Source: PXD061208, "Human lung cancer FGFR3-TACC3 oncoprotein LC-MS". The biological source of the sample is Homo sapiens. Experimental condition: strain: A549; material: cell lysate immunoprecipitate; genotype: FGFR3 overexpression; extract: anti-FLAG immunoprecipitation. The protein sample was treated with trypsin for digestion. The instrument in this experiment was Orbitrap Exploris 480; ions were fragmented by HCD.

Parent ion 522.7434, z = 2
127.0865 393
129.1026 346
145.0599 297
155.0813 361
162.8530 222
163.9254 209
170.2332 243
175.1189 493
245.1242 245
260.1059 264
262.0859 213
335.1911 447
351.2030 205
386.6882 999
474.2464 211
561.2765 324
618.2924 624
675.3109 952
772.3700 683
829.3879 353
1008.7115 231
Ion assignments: 175.1189 y1, 474.2464 y6, 561.2765 y7, 618.2924 y8, 675.3109 y9, 772.3700 y10, 386.6882 y10^2, 829.3879 y11, 145.0599 b2, 127.0865 int. GP-28, 155.0813 int. GP
Proposed peptides:
1. SGAGPGGSGGGGAR [99%]
Calculated mass: 1043.4744 Da
Precursor mass error: -2.1 ppm
Backbone bonds with an ion: 8 of 13
Order not shown by the fragments: S1-G2, G9-A13